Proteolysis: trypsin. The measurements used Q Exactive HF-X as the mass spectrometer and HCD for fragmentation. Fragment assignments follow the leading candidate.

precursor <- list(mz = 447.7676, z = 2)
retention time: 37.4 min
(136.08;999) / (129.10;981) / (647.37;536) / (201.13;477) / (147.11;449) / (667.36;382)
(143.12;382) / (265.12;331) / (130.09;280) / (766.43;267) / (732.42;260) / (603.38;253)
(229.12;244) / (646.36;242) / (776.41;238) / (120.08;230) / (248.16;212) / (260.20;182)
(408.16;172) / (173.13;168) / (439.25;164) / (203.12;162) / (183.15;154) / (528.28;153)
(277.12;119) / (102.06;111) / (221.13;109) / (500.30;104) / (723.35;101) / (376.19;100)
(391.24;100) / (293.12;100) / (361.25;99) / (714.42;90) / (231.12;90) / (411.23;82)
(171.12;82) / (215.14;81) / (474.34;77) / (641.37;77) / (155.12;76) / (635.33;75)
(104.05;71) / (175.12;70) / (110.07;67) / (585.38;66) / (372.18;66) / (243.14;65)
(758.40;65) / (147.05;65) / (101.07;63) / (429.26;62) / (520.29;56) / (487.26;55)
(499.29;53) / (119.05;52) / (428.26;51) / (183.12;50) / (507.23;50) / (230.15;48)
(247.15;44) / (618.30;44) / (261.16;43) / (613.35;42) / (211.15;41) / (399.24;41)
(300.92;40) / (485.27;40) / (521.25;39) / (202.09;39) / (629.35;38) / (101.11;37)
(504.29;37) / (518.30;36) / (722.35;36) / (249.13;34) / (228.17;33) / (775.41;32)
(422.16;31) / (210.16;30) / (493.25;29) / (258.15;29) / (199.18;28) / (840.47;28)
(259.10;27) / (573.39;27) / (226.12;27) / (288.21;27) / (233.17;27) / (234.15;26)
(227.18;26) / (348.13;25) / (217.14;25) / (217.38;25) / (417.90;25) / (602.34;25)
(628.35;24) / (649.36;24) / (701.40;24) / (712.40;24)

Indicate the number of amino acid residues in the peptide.
The peptide is 7 residues long.

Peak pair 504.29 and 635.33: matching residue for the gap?
Observed 131.04, residue mass 131.04, matched to methionine (M).

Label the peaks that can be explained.
ion	m/z
y1 +K	147.11
y2 +I	260.20
y3 +M	391.24
y4 +E	520.29
y5 +F	667.36
y6 +V	766.43
b2 +KV	228.17
b4 +FE	504.29
b5 +M	635.33
y1-H2O	129.10
y1-NH3	130.09
b2-H2O	210.16
b2-NH3	211.15
b4-NH3	487.26
b5-NH3	618.30
a1	101.11
parent-NH3(2+)	439.25
internal-VFE	376.19
internal-FEM	408.16
internal-VFEM	507.23
internal-FEMI	521.25
imm(E)	102.06
imm(M)	104.05
imm(F)	120.08

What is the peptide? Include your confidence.
KVFEMIK (very high)
Apparently also in the isolation window: YEELLTK, 2+, precursor 448.25. Ions: y2 248.16, b2 293.12, y3 361.25, b3 422.16, y4 474.34, y5 603.38, y6 732.42